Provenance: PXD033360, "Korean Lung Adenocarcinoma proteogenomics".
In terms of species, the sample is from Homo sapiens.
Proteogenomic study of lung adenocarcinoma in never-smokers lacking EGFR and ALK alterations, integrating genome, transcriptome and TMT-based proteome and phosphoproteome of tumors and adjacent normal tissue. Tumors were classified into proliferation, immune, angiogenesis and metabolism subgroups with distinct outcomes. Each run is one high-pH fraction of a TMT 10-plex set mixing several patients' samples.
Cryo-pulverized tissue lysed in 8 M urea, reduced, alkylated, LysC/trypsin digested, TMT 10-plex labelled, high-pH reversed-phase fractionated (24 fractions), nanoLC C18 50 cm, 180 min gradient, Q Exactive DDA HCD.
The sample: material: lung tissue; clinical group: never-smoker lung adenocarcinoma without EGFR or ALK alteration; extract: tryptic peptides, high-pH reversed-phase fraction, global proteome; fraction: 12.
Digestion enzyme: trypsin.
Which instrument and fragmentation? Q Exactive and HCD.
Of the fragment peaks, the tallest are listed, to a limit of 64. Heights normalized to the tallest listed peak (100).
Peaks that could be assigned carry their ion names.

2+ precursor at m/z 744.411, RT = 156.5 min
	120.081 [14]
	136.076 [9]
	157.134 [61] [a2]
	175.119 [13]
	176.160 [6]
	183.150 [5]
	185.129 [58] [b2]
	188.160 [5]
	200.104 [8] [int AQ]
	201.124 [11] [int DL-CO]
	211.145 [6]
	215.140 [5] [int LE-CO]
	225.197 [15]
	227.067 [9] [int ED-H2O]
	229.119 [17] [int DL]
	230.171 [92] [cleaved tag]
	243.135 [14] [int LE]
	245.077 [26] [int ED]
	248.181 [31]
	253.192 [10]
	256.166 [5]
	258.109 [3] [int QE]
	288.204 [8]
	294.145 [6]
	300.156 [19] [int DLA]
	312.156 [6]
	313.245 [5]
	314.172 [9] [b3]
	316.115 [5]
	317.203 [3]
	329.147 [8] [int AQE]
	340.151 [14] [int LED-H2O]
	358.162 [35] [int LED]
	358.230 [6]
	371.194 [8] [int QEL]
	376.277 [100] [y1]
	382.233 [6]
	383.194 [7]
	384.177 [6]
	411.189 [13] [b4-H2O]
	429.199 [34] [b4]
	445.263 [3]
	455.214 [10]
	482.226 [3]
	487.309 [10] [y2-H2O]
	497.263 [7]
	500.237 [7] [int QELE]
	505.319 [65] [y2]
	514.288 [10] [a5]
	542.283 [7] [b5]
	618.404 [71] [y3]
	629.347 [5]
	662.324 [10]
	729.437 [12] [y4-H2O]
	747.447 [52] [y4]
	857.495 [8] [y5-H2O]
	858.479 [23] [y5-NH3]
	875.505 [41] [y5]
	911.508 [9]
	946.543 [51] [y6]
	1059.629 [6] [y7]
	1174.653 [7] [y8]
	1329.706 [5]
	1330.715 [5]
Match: ALEDLAQELEK(+229.16)
Assignment confidence: 99%
Molecular formula: C62[13C]4H111N14[15N]O23 | Theoretical neutral mass: 1486.8082 Da | Explained intensity: 80% | Bonds covered: 9 of 10 | Protein: Spectrin beta chain, erythrocytic (SPTB, P11277) | Residues: 480-490 | Organism: Homo sapiens | Residues the ladder does not order: A1-L2